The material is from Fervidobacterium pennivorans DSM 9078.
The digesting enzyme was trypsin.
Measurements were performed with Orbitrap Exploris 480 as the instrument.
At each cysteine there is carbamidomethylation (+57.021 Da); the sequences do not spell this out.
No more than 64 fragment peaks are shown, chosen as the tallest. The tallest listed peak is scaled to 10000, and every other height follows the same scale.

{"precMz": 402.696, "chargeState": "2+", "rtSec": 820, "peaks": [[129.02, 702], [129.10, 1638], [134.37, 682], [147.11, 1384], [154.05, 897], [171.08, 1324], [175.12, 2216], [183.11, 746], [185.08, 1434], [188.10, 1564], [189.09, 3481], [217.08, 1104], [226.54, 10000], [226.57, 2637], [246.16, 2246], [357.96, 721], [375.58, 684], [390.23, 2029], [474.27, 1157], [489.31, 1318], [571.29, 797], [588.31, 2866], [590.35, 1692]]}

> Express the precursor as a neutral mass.
803.377 Da, i.e. (m/z − 1.00728) × 2.

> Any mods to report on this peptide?
Negative.

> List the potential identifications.
SENIDAR - strong

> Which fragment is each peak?
175.12 -> y1, 189.09 -> a2, 217.08 -> b2, 246.16 -> y2, 474.27 -> y4, 588.31 -> y5

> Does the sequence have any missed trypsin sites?
Missed cleavages: none.

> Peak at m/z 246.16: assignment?
Identity of m/z 246.16: y2 - the last 2 residues (AR), charge 1+.